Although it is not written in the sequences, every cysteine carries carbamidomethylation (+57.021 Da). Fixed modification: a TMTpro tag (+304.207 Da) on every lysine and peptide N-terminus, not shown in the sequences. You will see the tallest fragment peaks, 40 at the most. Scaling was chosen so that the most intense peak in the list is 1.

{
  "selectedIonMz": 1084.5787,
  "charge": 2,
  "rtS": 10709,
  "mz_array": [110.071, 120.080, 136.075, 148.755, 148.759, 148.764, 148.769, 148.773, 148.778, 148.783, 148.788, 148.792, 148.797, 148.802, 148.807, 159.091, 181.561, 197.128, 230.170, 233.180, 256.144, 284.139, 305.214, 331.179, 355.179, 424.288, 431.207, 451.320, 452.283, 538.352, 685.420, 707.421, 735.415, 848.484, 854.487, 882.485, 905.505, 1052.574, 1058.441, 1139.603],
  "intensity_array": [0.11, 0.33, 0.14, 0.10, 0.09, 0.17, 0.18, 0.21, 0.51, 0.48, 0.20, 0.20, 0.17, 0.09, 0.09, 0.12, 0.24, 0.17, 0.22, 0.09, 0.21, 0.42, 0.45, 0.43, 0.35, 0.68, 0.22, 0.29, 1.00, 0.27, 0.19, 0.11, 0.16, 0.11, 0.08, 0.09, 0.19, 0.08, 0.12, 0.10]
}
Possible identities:
- FPWFFSFGYFSK (prob. 99%)
Molecular formula: C100[13C]14H148N16[15N]4O22
Precursor error: +0.0 ppm
Matched intensity: 55%
Protein: Saccharopine dehydrogenase-like oxidoreductase (SCCPDH, Q8NBX0)
Residues: 312-323
Taxon: Homo sapiens
Precursor neutral mass: 2167.143 Da
Assignments: 452.283 [b1], 424.288 [a1], 305.214 [cleaved tag], 284.139 [PW internal], 120.080 [Imm-F], 451.320 [y1], 538.352 [y2], 431.207 [PWF internal], 256.144 [PW-CO internal], 685.420 [y3], 905.505 [y5], 735.415 [b3], 136.075 [Imm-Y], 159.091 [Imm-W], 848.484 [y4], 707.421 [a3], 1139.603 [y7], 882.485 [b4], 1052.574 [y6], 854.487 [a4]

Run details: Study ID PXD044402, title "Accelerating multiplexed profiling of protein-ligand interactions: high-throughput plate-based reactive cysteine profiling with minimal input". Organism(s): Homo sapiens. The peptides result from digestion with trypsin. Instrument: Orbitrap Eclipse, HCD.